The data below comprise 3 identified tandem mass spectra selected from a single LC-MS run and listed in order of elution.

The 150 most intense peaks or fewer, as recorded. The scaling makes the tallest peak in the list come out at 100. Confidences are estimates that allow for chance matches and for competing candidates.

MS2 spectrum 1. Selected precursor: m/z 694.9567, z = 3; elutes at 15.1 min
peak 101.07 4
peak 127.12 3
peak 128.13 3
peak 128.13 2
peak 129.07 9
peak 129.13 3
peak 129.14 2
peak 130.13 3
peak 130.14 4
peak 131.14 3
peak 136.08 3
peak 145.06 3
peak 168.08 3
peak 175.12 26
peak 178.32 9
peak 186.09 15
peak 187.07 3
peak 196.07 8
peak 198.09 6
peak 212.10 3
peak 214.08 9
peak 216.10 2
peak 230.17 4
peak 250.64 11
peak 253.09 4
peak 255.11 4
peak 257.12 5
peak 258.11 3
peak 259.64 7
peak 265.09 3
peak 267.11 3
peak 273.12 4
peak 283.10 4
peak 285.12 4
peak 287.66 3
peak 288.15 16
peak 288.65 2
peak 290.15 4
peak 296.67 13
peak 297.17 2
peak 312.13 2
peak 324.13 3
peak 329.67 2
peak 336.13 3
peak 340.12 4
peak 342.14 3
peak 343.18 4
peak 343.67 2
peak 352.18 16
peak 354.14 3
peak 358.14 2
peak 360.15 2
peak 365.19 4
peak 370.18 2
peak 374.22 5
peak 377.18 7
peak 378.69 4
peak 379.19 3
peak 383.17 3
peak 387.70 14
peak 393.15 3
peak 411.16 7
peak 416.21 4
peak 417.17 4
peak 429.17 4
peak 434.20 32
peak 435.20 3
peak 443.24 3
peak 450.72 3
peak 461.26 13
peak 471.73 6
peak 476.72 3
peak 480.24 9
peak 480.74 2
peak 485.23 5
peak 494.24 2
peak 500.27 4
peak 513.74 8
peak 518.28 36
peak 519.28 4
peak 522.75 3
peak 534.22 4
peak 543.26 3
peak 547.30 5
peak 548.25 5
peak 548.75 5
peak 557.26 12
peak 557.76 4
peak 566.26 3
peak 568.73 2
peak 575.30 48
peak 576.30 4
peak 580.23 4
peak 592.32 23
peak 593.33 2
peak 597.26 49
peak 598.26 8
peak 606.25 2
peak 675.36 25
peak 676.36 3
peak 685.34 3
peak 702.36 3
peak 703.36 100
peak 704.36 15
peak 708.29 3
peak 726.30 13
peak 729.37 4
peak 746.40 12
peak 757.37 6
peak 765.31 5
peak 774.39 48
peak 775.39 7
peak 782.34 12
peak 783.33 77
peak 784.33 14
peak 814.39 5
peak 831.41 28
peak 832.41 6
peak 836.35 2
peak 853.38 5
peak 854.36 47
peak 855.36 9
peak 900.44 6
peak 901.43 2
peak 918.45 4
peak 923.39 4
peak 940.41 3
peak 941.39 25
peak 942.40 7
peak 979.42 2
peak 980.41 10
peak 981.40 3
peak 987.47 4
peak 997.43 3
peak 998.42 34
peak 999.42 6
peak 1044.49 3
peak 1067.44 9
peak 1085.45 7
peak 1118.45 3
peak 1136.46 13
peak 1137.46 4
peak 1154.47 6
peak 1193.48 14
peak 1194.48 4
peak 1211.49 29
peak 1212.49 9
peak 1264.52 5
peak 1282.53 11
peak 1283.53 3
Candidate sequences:
1. [TMT6plex]-GSSGGQAGS[Phospho]SGSAGQ[Deamidated]YGSDR, probability 90%
Modified residues: a TMT 6/10/11-plex tag on the N-terminus, phosphorylation on S9 and deamidation on Q15; Precursor mass error: -0.4 ppm; Bond coverage: 18 of 19
Labelled peaks:
y1: 175.12
y2: 290.15
y3: 377.18
y4: 434.20
y5: 597.26
y6: 726.30
y7: 783.33
y8: 854.36
y9: 941.39
b2: 374.22
b3: 461.26
b4: 518.28
b5: 575.30
b6: 703.36
b7: 774.39
b8: 831.41
b9: 998.42
b10: 1085.45
y2-NH3: 273.12
y3-NH3: 360.15
y4-NH3: 417.17
y5-NH3: 580.23
y6-H2O: 708.29
y7-H2O: 765.31
y8-H2O: 836.35
y9-H2O: 923.39
y11-H2O²⁺: 534.22
y12-H3PO4: 1154.47
y13-H3PO4²⁺: 606.25
b3-H2O: 443.24
b4-H2O: 500.27
b6-H2O: 685.34
b7-NH3: 757.37
b8-NH3: 814.39
b9-H3PO4: 900.44
b9-H2O: 980.41
b10-H3PO4: 987.47
b10-H2O: 1067.44
b11-H3PO4: 1044.49
b12-H2O: 1211.49
b13-H2O: 1282.53
a5: 547.30
a6: 675.36
a7: 746.40
int. AG: 129.07
int. SG: 145.06
int. GQ: 186.09
int. GQ[Deamidated]: 187.07
int. GSA-H2O: 198.09
int. GSA: 216.10
int. GQA: 257.12
int. AGQ[Deamidated]: 258.11
immonium Q: 101.07
immonium Y: 136.08
cleaved tag: 230.17
tag reporter: 127.12
tag reporter: 128.13
tag reporter: 128.13
tag reporter: 129.13
tag reporter: 129.14
tag reporter: 130.13
tag reporter: 130.14
tag reporter: 131.14
y4 iso1: 435.20
b4 iso1: 519.28
b5 iso1: 576.30
y5 iso1: 598.26
a6 iso1: 676.36
b6 iso1: 704.36
b7 iso1: 775.39
y7 iso1: 784.33
b8 iso1: 832.41
y8 iso1: 855.36
b9-H3PO4 iso1: 901.43
y9 iso1: 942.40
b9-H2O iso1: 981.40
b9 iso1: 999.42
b12-H2O iso1: 1212.49
b13-H2O iso1: 1283.53

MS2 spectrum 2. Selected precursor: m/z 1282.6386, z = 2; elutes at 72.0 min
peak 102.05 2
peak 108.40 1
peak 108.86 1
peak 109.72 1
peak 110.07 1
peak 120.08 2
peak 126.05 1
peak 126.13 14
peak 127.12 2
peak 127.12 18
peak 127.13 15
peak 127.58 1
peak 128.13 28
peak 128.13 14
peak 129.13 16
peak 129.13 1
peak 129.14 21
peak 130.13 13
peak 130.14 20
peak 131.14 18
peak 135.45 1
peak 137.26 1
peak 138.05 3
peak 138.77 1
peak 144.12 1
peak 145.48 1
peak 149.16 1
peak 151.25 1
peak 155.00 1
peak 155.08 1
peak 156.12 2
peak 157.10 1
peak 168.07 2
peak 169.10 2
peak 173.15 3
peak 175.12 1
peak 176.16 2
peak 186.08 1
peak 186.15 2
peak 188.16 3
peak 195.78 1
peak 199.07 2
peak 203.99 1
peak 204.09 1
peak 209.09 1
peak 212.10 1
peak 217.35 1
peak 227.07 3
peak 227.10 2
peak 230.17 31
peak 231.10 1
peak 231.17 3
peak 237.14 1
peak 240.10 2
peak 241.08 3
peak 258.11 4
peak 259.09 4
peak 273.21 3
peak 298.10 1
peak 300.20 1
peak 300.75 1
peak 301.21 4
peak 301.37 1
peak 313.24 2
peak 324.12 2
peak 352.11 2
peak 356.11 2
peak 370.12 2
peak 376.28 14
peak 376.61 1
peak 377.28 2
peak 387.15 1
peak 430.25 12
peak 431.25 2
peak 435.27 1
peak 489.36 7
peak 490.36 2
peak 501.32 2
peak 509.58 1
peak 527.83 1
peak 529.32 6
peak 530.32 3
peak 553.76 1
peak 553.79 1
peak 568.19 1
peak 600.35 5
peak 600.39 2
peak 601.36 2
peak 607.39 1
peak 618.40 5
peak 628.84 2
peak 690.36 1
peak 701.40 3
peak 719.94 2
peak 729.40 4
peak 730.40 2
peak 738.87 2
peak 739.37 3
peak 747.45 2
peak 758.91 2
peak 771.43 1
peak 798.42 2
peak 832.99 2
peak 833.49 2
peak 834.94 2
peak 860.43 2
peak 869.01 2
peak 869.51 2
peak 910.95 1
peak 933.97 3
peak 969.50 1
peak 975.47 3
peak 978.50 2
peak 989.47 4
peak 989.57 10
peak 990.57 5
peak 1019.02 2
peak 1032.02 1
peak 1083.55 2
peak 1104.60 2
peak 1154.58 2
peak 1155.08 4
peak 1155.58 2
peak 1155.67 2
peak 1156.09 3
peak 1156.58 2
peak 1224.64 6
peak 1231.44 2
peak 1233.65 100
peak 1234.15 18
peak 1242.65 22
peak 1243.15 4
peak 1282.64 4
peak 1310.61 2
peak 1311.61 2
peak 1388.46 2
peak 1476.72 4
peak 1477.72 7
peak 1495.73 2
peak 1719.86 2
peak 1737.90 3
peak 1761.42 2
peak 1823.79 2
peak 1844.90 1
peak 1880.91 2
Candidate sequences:
1. [TMT6plex]-AEVAES[Phospho]K[TMT6plex]C[Methylthio]GDLEEELK[TMT6plex] as its M+1 isotope, probability 99%
Modified residues: a TMT 6/10/11-plex tag on the N-terminus, phosphorylation on S6, a TMT 6/10/11-plex tag on K7, methylthio (MMTS) blocking on C8 and a TMT 6/10/11-plex tag on K16; Bond coverage: 12 of 15
Labelled peaks:
y1: 376.28
y2: 489.36
y3: 618.40
y4: 747.45
y6: 989.57
y7: 1104.60
y9: 1310.61
b1: 301.21
b2: 430.25
b3: 529.32
b4: 600.35
b5: 729.40
y3-H2O: 600.39
b6-H3PO4: 798.42
b7-H3PO4: 1155.67
b10-H3PO4: 1476.72
b10-H3PO4²⁺: 738.87
a1: 273.21
a3: 501.32
a5: 701.40
immonium E: 102.05
cleaved tag: 230.17
tag reporter: 126.13
tag reporter: 127.12
tag reporter: 127.12
tag reporter: 127.13
tag reporter: 128.13
tag reporter: 128.13
tag reporter: 129.13
tag reporter: 129.13
tag reporter: 129.14
tag reporter: 130.13
tag reporter: 130.14
tag reporter: 131.14
cleaved tag iso1: 231.17
y1 iso1: 377.28
b2 iso1: 431.25
y2 iso1: 490.36
b3 iso1: 530.32
b4 iso1: 601.36
b5 iso1: 730.40
b10-H3PO4²⁺ iso1: 739.37
y6 iso1: 990.57
y9 iso1: 1311.61
b10-H3PO4 iso1: 1477.72

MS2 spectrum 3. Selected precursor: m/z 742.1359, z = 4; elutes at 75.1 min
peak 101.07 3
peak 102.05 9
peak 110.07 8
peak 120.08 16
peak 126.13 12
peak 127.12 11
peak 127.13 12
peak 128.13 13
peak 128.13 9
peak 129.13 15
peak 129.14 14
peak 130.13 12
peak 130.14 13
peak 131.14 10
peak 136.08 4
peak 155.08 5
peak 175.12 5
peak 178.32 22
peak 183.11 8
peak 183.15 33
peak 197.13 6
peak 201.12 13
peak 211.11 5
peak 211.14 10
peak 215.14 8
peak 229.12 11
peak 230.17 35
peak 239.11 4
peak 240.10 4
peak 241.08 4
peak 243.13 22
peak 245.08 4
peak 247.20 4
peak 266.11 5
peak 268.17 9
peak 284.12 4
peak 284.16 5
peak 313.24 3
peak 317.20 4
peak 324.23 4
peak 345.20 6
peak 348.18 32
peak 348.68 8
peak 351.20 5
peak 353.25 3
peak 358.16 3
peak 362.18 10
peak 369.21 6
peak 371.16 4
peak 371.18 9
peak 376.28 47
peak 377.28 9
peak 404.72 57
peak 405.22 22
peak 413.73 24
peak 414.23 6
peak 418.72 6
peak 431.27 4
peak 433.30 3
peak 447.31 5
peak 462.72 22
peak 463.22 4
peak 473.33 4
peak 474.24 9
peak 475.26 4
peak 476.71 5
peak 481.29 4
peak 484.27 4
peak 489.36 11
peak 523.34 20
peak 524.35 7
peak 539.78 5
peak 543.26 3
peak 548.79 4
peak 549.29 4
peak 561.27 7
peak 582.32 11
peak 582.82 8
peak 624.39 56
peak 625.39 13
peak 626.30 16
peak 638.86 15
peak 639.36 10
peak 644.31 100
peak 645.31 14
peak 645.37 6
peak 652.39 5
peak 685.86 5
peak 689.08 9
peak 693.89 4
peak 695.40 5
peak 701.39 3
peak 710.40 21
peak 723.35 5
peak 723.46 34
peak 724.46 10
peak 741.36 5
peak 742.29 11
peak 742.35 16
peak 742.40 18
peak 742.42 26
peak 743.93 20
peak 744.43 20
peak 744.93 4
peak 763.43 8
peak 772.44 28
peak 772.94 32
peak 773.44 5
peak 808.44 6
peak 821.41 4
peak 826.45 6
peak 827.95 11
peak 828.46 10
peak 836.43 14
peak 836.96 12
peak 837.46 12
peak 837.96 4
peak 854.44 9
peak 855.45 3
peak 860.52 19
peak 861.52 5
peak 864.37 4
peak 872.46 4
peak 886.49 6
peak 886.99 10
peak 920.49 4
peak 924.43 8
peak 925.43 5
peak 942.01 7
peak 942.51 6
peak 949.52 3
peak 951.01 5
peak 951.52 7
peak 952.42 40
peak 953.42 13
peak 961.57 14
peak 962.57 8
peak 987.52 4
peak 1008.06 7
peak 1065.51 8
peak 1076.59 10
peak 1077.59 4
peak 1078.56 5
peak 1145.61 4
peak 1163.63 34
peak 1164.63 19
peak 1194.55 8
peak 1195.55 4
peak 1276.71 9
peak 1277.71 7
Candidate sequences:
1. [TMT6plex]-DQ[Deamidated]S[Phospho]TPIIEVEGPLLSDTHVTFK[TMT6plex], probability 90%
Modified residues: a TMT 6/10/11-plex tag on the N-terminus, deamidation on Q2, phosphorylation on S3 and a TMT 6/10/11-plex tag on K22; Precursor mass error: +0.2 ppm; Bond coverage: 18 of 21
Labelled peaks:
y1: 376.28
y2: 523.34
y3: 624.39
y4: 723.46
y5: 860.52
y6: 961.57
y6²⁺: 481.29
y7: 1076.59
y8: 1163.63
y8²⁺: 582.32
y9: 1276.71
y9²⁺: 638.86
y10²⁺: 695.40
y11²⁺: 743.93
y12²⁺: 772.44
y13²⁺: 836.96
y14²⁺: 886.49
y15²⁺: 951.01
b1: 345.20
b2: 474.24
b6: 952.42
b7: 1065.51
b8: 1194.55
y8-H2O: 1145.61
y12-H2O²⁺: 763.43
y13-H2O²⁺: 827.95
y15-H2O²⁺: 942.01
b3-H3PO4: 543.26
b4-H3PO4: 644.31
b6-H3PO4: 854.44
a1: 317.20
a6: 924.43
int. GP: 155.08
int. LS-H2O: 183.11
int. PI-CO: 183.15
int. LS: 201.12
int. EV-H2O: 211.11
int. PI: 211.14
int. IE-CO: 215.14
int. EV: 229.12
int. TH: 239.11
int. IE: 243.13
int. EGP-H2O: 266.11
int. GPL: 268.17
int. EGP: 284.12
int. PII: 324.23
int. EVE: 358.16
immonium E: 102.05
immonium H: 110.07
immonium F: 120.08
cleaved tag: 230.17
tag reporter: 126.13
tag reporter: 127.12
tag reporter: 127.13
tag reporter: 128.13
tag reporter: 128.13
tag reporter: 129.13
tag reporter: 129.14
tag reporter: 130.13
tag reporter: 130.14
tag reporter: 131.14
y1 iso1: 377.28
y2 iso1: 524.35
y8²⁺ iso1: 582.82
y3 iso1: 625.39
y9²⁺ iso1: 639.36
b4-H3PO4 iso1: 645.31
y4 iso1: 724.46
y11²⁺ iso1: 744.43
y11²⁺ iso2: 744.93
y12²⁺ iso1: 772.94
y12²⁺ iso2: 773.44
y13-H2O²⁺ iso1: 828.46
y13²⁺ iso1: 837.46
y13²⁺ iso2: 837.96
b6-H3PO4 iso1: 855.45
y5 iso1: 861.52
y14²⁺ iso1: 886.99
a6 iso1: 925.43
y15-H2O²⁺ iso1: 942.51
y15²⁺ iso1: 951.52
b6 iso1: 953.42
y6 iso1: 962.57
y7 iso1: 1077.59
y8 iso1: 1164.63
b8 iso1: 1195.55
y9 iso1: 1277.71

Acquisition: Sample: Mus musculus. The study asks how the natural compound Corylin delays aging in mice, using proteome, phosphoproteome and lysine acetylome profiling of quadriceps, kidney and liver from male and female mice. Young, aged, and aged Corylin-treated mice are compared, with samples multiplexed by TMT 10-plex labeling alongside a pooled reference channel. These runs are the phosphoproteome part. Recorded for this sample: strain: C57BL/6J; material: quadriceps muscle; extract: TiO2 phosphopeptide enrichment (acetyl-lysine flow-through); sex: female; mixed groups: young, aged, aged + Corylin, pooled reference. Cleaved with trypsin. Spectra were acquired on Orbitrap Fusion Lumos.